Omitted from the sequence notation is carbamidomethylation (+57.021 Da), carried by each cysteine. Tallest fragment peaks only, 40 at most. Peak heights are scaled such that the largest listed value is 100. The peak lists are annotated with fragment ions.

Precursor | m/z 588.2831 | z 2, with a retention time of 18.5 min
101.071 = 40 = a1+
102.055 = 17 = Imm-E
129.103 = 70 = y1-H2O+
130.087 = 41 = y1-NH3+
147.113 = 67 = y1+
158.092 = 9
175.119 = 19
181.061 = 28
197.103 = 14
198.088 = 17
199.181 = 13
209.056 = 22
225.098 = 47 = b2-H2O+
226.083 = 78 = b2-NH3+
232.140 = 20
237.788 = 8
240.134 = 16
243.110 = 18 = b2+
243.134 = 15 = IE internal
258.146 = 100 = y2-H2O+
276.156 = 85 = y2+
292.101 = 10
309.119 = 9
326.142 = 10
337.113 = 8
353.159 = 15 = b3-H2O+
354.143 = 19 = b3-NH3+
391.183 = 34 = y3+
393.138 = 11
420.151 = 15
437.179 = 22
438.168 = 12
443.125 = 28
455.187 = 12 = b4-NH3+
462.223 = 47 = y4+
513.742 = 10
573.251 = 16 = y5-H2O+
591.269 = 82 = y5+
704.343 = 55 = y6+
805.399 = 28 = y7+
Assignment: QNQTIEADEK (0.99)
Mods: none | Formula: C47H78N14O21 | Monoisotopic mass: 1174.5466 Da | Mass error: +4.3 ppm | Bond coverage: 8 of 9 | Observed mass: 1174.552 Da

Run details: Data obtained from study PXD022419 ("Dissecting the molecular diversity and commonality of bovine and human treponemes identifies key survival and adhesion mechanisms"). Recorded for this sample: material: cell pellet. For digestion, trypsin was used. The instrument was Q Exactive.